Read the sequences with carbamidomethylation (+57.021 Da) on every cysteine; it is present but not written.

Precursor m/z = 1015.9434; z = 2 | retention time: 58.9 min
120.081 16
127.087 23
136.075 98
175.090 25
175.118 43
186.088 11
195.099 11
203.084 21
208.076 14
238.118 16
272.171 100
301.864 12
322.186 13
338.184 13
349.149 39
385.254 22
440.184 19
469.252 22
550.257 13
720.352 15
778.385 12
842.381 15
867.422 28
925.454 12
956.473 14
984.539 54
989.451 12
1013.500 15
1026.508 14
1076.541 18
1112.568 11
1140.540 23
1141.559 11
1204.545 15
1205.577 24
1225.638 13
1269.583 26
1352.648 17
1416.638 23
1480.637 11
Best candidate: AMYGQFENTFM(+15.99)M(+15.99)YLPR
Estimated confidence: 0.99
Mods: oxidation on M11 and oxidation on M12
Elemental formula: C91H131N21O26S3
Calculated monoisotopic mass: 2029.8736 Da
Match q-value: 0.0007
Precursor neutral mass: 2029.872 Da
Peak annotations:
- 175.118: y1
- 272.171: y2
- 385.254: y3
- 842.381: y6
- 989.451: y7
- 1204.545: y9
- 203.084: b2
- 778.385: y6-CH4SO
- 925.454: y7-CH4SO
- 1026.508: y8-CH4SO
- 1140.540: y9-CH4SO
- 1269.583: y10-CH4SO
- 175.090: a2
- 186.088: int GQ
- 349.149: int YGQ
- 120.081: imm. F
- 136.075: imm. Y

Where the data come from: The peptides result from digestion with trypsin. Note that the data were acquired on Q Exactive with HCD fragmentation.